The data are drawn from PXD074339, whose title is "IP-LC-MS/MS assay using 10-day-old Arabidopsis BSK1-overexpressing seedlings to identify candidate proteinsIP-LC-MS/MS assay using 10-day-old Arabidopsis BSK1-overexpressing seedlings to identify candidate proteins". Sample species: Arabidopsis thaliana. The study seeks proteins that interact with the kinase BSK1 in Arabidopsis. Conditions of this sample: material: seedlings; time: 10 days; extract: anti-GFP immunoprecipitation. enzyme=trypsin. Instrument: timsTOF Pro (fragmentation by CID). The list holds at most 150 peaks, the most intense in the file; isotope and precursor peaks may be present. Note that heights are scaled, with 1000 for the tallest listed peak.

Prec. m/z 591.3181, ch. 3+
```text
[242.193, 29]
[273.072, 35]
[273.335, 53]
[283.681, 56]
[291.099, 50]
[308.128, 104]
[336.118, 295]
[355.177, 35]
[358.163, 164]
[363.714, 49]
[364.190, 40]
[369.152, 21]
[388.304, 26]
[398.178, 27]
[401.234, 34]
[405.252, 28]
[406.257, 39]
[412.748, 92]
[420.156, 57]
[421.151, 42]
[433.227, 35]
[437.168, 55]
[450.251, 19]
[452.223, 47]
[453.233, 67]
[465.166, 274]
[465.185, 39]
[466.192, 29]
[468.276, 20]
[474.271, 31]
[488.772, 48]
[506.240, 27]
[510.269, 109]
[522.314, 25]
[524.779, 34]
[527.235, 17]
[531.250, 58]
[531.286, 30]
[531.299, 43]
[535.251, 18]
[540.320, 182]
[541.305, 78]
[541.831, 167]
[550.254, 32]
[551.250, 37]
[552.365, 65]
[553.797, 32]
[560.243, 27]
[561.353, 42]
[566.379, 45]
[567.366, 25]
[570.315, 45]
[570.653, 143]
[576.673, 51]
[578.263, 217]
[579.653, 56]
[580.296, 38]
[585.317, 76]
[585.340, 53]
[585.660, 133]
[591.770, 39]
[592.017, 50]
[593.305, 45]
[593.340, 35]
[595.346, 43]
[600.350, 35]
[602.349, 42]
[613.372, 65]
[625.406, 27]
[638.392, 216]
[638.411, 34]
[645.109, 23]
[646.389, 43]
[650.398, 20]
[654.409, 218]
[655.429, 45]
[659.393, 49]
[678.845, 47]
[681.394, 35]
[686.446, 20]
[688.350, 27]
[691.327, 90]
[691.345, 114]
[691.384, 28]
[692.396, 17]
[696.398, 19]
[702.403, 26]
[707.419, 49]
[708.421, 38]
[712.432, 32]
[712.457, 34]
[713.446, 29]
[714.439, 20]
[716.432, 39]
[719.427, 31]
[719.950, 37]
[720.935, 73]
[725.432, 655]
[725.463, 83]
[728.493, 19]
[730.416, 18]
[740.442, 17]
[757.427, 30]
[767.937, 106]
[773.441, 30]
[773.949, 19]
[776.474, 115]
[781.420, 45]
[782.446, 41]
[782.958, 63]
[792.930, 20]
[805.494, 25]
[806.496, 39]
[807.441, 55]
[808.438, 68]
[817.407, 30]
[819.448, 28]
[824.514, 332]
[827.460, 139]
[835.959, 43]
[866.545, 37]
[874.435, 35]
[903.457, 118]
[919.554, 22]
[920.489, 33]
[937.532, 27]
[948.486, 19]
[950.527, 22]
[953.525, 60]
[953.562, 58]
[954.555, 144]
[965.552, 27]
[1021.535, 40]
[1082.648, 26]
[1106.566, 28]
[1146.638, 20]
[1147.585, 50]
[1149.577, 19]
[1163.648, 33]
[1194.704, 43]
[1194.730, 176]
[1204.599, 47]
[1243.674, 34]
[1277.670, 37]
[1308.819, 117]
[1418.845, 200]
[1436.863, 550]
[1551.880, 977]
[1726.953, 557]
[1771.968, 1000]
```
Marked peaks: y(13) (1551.880), y(6) (725.432), y(12) (1436.863), b(2) (336.118), b(3) (465.166), y(11)²⁺ (654.409), y(5) (638.392), y(12)-H2O (1418.845), internal DEI (358.163), y(13)-NH3²⁺ (767.937), a(2) (308.128), y(7)²⁺ (412.748), b(5) (691.327), y(9)²⁺ (541.305), parent-H2O³⁺ (585.317), y(8) (953.525), a(3) (437.168), y(6)-H2O (707.419), b(10)-NH3 (1204.599), y(10) (1194.704), internal SYL (364.190), y(7)-H2O (806.496), y(6)-H2O 13C (708.421), internal YLK (405.252), b(4)-H2O (560.243), b(7) (948.486)
First choice: (+57.02)-YDEIIKEVSSYLKK (0.80); YD(+57.02)EIIKEVSSYLKK (0.05)
Measured neutral mass: 1770.932 Da